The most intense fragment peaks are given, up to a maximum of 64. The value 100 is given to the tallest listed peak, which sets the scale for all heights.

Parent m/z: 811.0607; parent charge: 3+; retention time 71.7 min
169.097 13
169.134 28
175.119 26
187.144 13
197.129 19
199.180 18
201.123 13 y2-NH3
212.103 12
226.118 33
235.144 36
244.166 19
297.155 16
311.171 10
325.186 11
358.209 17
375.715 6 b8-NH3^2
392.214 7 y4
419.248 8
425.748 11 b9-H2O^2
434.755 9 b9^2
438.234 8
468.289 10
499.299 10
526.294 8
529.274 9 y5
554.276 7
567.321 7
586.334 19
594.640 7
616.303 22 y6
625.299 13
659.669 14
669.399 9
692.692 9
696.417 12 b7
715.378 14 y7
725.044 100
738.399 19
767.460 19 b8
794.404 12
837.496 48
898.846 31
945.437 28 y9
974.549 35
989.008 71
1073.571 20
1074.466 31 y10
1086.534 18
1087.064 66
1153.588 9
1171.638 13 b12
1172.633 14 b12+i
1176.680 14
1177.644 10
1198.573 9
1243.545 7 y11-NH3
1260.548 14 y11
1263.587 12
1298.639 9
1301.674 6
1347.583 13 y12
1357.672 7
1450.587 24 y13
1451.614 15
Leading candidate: GRLANLAATICSWEDDVSHSSAK [near certain]
Calculated mass: 2430.1598 Da
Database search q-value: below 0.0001
Protein match: Anillin (Anln, Q8K298)
Position in protein: 198-220
Observed mass: 2430.160 Da

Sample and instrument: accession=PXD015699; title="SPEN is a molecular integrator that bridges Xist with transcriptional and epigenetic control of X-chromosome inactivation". The sample derives from Mus musculus. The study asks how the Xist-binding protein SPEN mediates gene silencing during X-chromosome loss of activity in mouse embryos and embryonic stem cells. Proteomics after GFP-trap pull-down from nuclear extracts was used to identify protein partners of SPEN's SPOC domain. Enzyme: trypsin. MS2 spectra: HCD, acquired on Q Exactive HF-X.